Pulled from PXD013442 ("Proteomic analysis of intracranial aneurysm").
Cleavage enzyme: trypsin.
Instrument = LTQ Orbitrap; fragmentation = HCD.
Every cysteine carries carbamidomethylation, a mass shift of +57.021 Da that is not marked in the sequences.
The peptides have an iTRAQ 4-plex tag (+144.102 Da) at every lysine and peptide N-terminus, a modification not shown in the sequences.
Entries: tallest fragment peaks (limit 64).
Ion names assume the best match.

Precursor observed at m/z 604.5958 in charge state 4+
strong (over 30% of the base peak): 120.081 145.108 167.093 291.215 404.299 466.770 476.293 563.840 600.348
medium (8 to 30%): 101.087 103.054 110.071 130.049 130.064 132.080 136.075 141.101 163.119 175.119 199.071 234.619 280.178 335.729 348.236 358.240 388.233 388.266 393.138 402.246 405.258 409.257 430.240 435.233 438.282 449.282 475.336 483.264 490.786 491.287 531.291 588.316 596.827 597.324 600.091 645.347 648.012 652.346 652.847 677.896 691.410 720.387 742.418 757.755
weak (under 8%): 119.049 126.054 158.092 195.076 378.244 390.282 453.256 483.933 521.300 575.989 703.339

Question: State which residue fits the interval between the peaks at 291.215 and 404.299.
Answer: The distance between the peaks is 113.084, which fits the residue mass of leucine or isoleucine (L/I), 113.084.

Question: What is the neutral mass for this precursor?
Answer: The m/z less the proton mass (1.00728), all multiplied by 4, is 2414.354 Da.

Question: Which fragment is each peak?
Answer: 291.215 = y1, 404.299 = y2, 475.336 = y3, 691.410 = y5, 563.840 = y7^2, 677.896 = y9^2, 742.418 = y10^2, 409.257 = b5^2, 466.770 = b6^2, 531.291 = b7^2, 645.347 = b9^2, 521.300 = b10^3, 335.729 = b4-18^2, 600.091 = precursor-18^4, 652.346 = internal KYSE, 136.075 = Imm-Y, 145.108 = whole tag, 600.348 = precursor-18^4 iso1

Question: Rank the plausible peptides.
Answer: LKGTEDELDKYSEALK
Assignment confidence: 90%
Also possible: none